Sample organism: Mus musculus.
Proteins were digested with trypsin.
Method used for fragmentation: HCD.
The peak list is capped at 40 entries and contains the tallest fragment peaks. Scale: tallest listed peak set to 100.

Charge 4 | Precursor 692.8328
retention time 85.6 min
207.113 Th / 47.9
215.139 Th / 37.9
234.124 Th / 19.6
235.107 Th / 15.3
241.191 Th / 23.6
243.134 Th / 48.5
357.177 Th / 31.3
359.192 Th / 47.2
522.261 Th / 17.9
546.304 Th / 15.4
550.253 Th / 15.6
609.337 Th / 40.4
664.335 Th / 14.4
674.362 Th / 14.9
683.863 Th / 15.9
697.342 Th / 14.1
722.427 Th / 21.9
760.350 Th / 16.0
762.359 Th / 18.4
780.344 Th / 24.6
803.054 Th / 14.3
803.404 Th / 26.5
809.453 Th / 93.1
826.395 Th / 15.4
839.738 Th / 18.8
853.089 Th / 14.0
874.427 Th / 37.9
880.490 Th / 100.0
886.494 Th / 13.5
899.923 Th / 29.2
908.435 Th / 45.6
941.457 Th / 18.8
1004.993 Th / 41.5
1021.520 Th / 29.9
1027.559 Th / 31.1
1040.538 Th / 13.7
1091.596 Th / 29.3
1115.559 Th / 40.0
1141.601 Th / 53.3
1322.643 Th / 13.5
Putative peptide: FSQM(+15.99)LHPIFEEASDVIKEEYPDK
Est. probability: 0.99
Mods: oxidation on M4
Monoisotopic mass: 2767.3051 Da
Mass error: -1.1 ppm
Share of listed intensity explained: 35%
Bonds covered: 12 of 22
From protein: Endoplasmic reticulum resident protein 44 (Erp44, Q9D1Q6)
Protein positions: 60-82
Protein's organism: Mus musculus
Observed mass: 2767.302 Da
Order not fixed by the main ion series: Q3-H6, P7-I8, S13-V15, P21-K23
Annotated peaks: 207.113: a2, 235.107: b2, 359.192: y3, 522.261: y4, 550.253: internal-KEEY, 697.342: y12^2, 760.350: b6, 780.344: y6, 826.395: y14^2, 874.427: y22^3, 899.923: y15^2, 908.435: y7, 1004.993: y17^2, 1021.520: y8, 1322.643: y11